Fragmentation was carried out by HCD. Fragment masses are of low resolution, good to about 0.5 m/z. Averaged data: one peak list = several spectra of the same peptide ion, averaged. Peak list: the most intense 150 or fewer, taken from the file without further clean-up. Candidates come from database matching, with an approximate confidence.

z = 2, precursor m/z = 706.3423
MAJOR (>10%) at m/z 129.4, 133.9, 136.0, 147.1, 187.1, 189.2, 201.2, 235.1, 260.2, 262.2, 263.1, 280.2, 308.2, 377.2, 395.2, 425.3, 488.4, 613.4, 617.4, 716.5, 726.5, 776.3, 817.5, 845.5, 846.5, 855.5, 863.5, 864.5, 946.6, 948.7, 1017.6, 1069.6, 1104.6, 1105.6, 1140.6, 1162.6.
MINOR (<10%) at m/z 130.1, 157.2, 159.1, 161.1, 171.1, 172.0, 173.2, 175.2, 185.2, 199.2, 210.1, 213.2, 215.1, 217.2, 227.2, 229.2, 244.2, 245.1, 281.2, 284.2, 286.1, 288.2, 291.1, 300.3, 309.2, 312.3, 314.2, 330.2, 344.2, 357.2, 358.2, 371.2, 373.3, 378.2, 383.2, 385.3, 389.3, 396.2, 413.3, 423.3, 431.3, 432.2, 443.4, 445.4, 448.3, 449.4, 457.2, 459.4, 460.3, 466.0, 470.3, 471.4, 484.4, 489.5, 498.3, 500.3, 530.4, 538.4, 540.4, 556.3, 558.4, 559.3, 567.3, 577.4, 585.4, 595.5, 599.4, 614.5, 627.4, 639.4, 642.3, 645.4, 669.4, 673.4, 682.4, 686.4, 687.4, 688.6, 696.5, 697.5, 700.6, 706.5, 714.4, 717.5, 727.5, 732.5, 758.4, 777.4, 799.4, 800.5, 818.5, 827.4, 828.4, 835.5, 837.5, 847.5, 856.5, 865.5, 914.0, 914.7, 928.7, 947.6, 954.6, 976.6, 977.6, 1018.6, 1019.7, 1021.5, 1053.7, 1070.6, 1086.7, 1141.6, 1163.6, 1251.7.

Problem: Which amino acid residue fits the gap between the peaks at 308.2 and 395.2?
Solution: Observed 87.0, residue mass 87.0, matched to serine (S).

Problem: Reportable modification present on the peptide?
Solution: Yes. On the peptide: carbamidomethylation on C1.

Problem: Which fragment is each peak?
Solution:
147.1  y1
260.2  y2
373.3  y3
488.4  y4
617.4  y5
716.5  y6
817.5  y7
946.6  y8
1017.6  y9
1104.6  y10
1251.7  y11
308.2  b2
395.2  b3
130.1  y1-NH3
599.4  y5-H2O
377.2  b3-H2O
448.3  b4-H2O
577.4  b5-H2O
1021.5  b9-H2O
280.2  a2
567.3  a5
697.5  parent-H2O^2+
396.2  b3 M+1
489.5  y4 M+1
717.5  y6 M+1
818.5  y7 M+1
947.6  y8 M+1
1018.6  y9 M+1
1105.6  y10 M+1

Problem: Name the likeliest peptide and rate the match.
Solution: C[+57.0215]FSAETVEDIIK
Certainty: very strong, 99%

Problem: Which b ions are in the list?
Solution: b2 and b3.

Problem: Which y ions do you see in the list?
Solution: y1, y2, y3, y4, y5, y6, y7, y8, y9, y10 and y11.

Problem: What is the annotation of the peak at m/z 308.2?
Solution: The peak at m/z 308.2 comes from b2, that is, the first 2 residues (CF), charge 1+.